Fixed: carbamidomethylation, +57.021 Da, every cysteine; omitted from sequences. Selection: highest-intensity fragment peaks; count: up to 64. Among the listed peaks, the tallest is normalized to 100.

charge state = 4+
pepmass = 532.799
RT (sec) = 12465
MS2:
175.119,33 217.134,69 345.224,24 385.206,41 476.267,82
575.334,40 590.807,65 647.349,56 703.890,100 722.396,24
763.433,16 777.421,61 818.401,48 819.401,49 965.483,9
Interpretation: LGGRPALRDDELLFVMLGR (confidence 90%)
Molecular formula: C94H158N28O26S
Calculated mass: 2127.1623 Da
Cleavages seen: 7 of 18
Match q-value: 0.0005
From protein: DnaJ-like protein DjlA (djlA, Q88QT1)
Protein positions: 48-66
Taxon: Pseudomonas putida
Precursor neutral mass: 2127.167 Da
Labelled peaks:
175.119  y(1)+
345.224  y(3)+
476.267  y(4)+
575.334  y(5)+
590.807  b(11)++
647.349  b(12)++
703.890  b(13)++
722.396  y(6)+
777.421  b(14)++

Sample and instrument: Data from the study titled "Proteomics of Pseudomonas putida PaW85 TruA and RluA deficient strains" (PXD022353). The sample was sourced from Pseudomonas putida KT2440. Recorded for this sample: strain: PaW85 (KT2440 isogenic); material: whole cells; genotype: wild type; medium: M9 glucose + casamino acids; time: mid-log phase. Protease used: trypsin. Mass spectrometer: LTQ Orbitrap XL.